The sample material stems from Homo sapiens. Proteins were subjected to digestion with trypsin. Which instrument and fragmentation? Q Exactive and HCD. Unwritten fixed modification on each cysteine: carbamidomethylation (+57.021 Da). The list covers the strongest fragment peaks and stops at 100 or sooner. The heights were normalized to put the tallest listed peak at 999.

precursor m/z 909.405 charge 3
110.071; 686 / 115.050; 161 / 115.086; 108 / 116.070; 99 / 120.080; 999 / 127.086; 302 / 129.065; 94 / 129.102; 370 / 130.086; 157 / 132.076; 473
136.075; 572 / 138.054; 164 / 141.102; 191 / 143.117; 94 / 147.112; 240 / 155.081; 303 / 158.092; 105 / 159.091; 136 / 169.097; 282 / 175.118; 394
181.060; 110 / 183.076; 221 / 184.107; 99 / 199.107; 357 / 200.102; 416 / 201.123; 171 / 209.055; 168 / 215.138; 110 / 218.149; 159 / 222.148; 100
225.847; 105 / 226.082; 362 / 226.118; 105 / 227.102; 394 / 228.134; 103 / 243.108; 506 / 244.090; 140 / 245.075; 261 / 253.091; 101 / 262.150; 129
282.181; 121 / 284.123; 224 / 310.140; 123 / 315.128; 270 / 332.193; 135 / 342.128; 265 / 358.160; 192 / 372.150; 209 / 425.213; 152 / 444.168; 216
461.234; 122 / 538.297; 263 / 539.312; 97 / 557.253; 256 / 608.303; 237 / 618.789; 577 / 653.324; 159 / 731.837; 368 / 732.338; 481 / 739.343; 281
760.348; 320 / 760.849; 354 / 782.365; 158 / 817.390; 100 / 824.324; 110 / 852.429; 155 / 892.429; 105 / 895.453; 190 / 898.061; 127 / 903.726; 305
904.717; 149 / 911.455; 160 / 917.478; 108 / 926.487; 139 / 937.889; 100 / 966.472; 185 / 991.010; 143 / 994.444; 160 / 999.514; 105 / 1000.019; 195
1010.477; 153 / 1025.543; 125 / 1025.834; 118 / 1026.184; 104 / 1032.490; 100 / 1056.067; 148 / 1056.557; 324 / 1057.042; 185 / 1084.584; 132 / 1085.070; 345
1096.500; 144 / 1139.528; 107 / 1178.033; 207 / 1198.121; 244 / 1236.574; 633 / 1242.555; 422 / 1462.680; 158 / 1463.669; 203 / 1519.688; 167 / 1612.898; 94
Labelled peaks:
y1 +K 147.112
y2 +A 218.149
y3 +N 332.193
y4 +E 461.234
y5 +F 608.303
y6 +M 739.343
y7 +L 852.429
y8 +N 966.472
y18++ 1096.500
y19++ +Y 1178.033
y20++ +E 1242.555
b2 +NQ 243.108
b3 +E 372.150
b13++ 824.324
b15++ +LN 937.889
b16++ +L 994.444
y1-H2O 129.102
y1-NH3 130.086
y2-NH3 201.123
b2-NH3 226.082
prec-NH3+++ 903.726
internal ENA 315.128
imm H 110.071
imm F 120.080
imm Y 136.075
Candidate peptides:
#1 NQEYETLDHLECDLNLMFENAK, probability 99%
Mods: only the fixed ones
Formula: C116H176N30O42S2
Bonds covered: 12 of 21
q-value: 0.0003
Protein: Protein polybromo-1 (PBRM1, Q86U86)
Protein's organism: Homo sapiens
Order not shown by the fragments: N1-Q2, E5-D13